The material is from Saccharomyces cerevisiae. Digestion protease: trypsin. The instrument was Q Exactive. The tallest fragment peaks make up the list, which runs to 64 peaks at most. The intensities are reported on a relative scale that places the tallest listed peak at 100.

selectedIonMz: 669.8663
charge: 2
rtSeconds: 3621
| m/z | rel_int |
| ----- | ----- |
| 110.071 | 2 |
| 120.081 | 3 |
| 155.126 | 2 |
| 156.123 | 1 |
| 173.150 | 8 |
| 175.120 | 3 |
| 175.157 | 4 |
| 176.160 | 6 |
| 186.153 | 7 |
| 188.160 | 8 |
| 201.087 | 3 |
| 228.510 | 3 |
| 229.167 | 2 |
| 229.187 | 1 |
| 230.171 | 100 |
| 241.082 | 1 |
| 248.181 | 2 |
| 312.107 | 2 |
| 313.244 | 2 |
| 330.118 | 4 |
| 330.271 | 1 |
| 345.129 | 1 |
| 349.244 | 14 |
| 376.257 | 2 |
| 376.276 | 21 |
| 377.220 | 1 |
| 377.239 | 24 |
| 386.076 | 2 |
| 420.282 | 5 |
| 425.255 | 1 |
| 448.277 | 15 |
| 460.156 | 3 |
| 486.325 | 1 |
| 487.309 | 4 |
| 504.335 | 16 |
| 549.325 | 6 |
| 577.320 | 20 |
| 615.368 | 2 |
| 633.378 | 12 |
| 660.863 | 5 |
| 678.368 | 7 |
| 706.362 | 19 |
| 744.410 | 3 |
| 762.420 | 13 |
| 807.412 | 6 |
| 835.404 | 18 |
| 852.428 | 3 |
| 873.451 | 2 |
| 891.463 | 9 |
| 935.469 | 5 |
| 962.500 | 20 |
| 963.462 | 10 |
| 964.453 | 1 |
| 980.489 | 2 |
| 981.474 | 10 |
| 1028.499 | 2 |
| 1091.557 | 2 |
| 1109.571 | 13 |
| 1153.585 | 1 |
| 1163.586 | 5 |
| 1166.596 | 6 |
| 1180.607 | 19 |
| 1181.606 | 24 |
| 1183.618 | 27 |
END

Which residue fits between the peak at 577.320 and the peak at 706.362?
Difference 129.042, in line with glutamate (E) (residue mass 129.043).

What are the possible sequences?
[+229.1629]-FAEEEQK[+229.1629], 99%

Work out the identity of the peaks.
cleaved tag 230.171
b1 377.239
y1 376.276
y6 962.500
b3 577.320
b4 706.362
b5 835.404
y2 504.335
b2 448.277
a1 349.244
y4 762.420
y3 633.378
b6 963.462
y5 891.463
a4 678.368
a5 807.412
a3 549.325
prec-H2O++ 660.863
a6 935.469
a2 420.282
y2-NH3 487.309
imm F 120.081
y4-H2O 744.410
AE internal 201.087
y3-H2O 615.368
y5-H2O 873.451
y2-H2O 486.325